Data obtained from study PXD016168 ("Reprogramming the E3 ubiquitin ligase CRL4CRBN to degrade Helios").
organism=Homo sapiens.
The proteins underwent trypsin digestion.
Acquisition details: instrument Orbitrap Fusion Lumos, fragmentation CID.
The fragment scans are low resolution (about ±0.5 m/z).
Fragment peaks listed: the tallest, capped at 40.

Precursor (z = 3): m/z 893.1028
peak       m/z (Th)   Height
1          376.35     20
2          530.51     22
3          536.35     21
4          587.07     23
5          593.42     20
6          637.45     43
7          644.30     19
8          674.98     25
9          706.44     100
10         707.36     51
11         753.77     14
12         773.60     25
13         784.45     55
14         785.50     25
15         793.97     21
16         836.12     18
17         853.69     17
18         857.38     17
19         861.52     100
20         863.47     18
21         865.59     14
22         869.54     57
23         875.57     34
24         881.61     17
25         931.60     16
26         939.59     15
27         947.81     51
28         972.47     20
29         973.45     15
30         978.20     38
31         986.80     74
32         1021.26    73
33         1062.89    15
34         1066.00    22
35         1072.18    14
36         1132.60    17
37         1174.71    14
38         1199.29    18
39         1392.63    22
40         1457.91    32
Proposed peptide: [+229.1629]-PHEIPQQLNGSDC[+57.0215]GMFTC[+57.0215]K[+229.1629] - high, 99%
Formula: C108[13C]8H183N29[15N]2O35S3
Precursor mass error: +0.1 ppm
Explained intensity: 57%
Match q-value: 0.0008
From protein: Sentrin-specific protease 2 (SENP2, Q9HC62)
Identified fragments: 376.35 is y1 | 536.35 is y2 | 637.45 is y3 | 784.45 is y4 | 972.47 is y6 | 1132.60 is y7 | 753.77 is y11++ | 986.80 is y15++ | 593.42 is b3 | 706.44 is b4 | 931.60 is b6 | 530.51 is b7++ | 587.07 is b8++ | 644.30 is b9++ | 773.60 is b12++ | 853.69 is b13++ | 947.81 is b15++ | 1021.26 is b16++ | 707.36 is b4 13C | 973.45 is y6 13C